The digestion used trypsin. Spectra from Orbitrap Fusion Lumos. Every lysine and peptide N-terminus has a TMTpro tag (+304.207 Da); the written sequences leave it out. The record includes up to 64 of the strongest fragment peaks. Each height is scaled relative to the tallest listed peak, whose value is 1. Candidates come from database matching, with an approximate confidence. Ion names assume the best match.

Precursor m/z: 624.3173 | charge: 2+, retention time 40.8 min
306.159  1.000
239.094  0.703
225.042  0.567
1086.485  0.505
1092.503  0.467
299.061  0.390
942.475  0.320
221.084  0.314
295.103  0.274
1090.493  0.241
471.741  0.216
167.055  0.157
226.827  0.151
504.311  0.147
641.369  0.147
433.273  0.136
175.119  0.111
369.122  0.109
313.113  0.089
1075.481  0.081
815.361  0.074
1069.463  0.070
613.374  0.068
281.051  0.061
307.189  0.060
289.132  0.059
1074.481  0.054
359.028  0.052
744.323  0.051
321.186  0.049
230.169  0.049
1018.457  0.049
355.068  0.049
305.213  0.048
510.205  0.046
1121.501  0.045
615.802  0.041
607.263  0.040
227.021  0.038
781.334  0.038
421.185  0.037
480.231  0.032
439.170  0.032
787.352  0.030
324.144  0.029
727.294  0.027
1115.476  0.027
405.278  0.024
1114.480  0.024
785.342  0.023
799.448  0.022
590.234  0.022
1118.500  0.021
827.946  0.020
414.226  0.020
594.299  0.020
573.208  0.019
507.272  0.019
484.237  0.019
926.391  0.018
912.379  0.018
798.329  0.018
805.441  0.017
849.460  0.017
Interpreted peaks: y1 = 175.119; y2-NH3 = 289.132; whole tag = 305.213; y2 = 306.159; a1 = 405.278; b4++ = 414.226; y3 = 421.185; b1 = 433.273; internal HWN(deam) = 439.170; b5++ = 471.741; b2 = 504.311; internal AHWN(deam) = 510.205; y4-NH3 = 590.234; y4 = 607.263; a3 = 613.374; p-NH3++ = 615.802; b3 = 641.369; y5-NH3 = 727.294; y5 = 744.323; y6-NH3 = 798.329; y6 = 815.361; b5 = 942.475
Candidates:
- QAHWN(deam)MR (confident, 99%)
Monoisotopic mass: 1246.6202 Da
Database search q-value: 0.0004
Observed mass: 1246.620 Da
Stretches of unproven order: none